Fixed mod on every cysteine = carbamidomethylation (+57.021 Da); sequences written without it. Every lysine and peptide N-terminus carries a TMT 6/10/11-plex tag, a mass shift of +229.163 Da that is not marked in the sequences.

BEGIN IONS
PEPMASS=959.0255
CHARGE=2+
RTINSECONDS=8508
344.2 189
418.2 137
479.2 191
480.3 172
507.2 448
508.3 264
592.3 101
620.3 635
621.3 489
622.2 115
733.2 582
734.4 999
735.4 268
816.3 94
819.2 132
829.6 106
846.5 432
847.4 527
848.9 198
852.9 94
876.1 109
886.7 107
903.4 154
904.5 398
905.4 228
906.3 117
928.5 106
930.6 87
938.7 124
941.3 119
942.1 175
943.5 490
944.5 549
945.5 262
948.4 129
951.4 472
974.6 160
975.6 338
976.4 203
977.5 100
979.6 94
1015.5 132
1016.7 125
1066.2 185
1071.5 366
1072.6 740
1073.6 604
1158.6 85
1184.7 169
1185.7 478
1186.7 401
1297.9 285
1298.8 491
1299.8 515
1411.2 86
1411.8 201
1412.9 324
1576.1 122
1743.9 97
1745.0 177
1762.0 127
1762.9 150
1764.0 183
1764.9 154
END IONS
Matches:
- NYILLGAPLWEQDR [confident, 99%]
Elemental formula: C86[13C]4H138N21[15N]O24
Theoretical neutral mass: 1916.0359 Da
Mass error: +0.3 ppm
Share of listed intensity explained: 25%
Bonds covered: 8 of 13
Source protein: Dynein heavy chain 5 (PAPYR_5946, A0ABQ8UM14)
Protein positions: 391-404
Precursor neutral mass: 1916.036 Da
Order taken from the database: P8-L9, W10-E11, Q12-R14
Matched peaks:
344.2 b1
418.2 y3
479.2 a2
507.2 b2
592.3 a3
620.3 b3
733.2 y5
829.6 b5-NH3
846.5 b5
903.4 b6
943.5 y7
974.6 b7
1071.5 y9
1184.7 b9

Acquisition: Origin (species): Paratrimastix pyriformis. Recorded for this sample: material: cells; tmt channels: differential centrifugation subcellular fractions (LOPIT). The peptides come from proteins digested with trypsin. Instrument = Orbitrap Fusion; fragmentation = CID. Expect fragment mass errors of up to 0.5 m/z.